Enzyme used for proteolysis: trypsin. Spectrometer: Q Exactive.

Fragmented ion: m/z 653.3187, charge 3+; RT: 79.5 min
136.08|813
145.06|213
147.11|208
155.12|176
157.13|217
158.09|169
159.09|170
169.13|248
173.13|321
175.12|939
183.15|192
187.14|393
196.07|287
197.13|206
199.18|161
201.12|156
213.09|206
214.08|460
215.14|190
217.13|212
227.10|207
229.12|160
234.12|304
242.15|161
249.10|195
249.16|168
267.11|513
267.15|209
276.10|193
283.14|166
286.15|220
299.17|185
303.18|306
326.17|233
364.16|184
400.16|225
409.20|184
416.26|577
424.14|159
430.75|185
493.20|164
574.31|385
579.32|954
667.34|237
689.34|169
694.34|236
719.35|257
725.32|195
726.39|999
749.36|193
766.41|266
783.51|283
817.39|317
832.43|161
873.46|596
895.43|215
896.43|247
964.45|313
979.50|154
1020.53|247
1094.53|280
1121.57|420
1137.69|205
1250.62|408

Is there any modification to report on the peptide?
No modification to report.

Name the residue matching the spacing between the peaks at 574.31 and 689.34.
They sit 115.03 apart, and that matches aspartate (D) (residue mass 115.03).

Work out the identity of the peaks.
Y immonium (136.08), y1-NH3 (158.09), y1 (175.12), internal PDL (326.17), b3 (400.16), y7^2 (409.20), y4 (574.31), y5 (689.34), b6 (725.32), y7 (817.39), b8 (895.43), y8 (964.45)

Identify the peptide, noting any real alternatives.
  DFHPDLVAVFGADHVYR, 0.99

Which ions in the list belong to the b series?
b3, b6 and b8.

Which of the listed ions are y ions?
y1, y4, y5, y7 and y8.